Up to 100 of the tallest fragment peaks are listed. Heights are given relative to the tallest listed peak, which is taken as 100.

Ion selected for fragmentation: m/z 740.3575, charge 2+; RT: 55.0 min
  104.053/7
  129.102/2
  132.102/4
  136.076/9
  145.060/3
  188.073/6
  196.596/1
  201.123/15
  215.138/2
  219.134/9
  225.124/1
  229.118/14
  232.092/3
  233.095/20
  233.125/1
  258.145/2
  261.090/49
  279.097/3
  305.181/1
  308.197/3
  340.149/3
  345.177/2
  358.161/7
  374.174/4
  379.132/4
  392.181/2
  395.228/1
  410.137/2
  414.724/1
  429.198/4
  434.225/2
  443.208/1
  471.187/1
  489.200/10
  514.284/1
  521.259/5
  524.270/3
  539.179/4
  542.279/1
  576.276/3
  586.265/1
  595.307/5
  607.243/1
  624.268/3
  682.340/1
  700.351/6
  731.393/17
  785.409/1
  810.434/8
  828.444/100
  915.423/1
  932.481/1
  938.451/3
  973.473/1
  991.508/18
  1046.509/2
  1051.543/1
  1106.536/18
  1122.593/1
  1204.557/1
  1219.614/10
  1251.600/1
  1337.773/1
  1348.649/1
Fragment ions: 305.18 is y3 +ASK | 434.23 is y4 +E | 521.26 is y5 +S | 731.39 is y7 +PL | 828.44 is y8 +P | 414.72 is y8^2 | 991.51 is y9 +Y | 1106.54 is y10 +D | 1219.61 is y11 +I | 1348.65 is y12 +E | 261.09 is b2 +ME | 374.17 is b3 +I | 489.20 is b4 +D | 129.10 is y1-18 | 810.43 is y8-18 | 471.19 is b4-18 | 233.10 is a2 | 201.12 is LS internal | 279.10 is DY internal | 308.20 is PPL internal | 392.18 is IDY internal | 395.23 is PPLS internal | 524.27 is PPLSE internal | 595.31 is PPLSEA internal | 104.05 is immonium M | 136.08 is immonium Y
Possible peptides:
1. MEIDYPPLSEASK: 99%
Formula: C65H102N14O23S; Calculated monoisotopic mass: 1478.6963 Da; Precursor mass error: +2.8 ppm; Bonds covered: 9 of 12; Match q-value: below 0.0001; Source protein: Protein arginine N-methyltransferase (SMACR_02353, A0A8S8ZTB2); Organism: Sordaria macrospora; Neutral mass: 1478.700 Da; Stretches of unproven order: P7-L8, A11-K13
Probably mixed in: VEEALKDFNASGSL, charge 2, m/z 740.37; its peaks: 132.10 is y1 | 219.13 is y2 | 229.12 is b2 | 358.16 is b3 | 429.20 is b4 | 542.28 is b5 | 938.45 is y9 | 1046.51 is b9 | 1051.54 is y10

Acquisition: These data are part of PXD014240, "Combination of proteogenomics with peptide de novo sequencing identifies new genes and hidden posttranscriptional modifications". Sample: Sordaria macrospora. Sample details: strain: R19027 (wild type); genotype: wild type; genome: PRJNA391581; material: mycelium; time: 7 days; medium: BMM liquid medium; method: trypsin digestion, pH 8. Proteins were subjected to digestion with trypsin.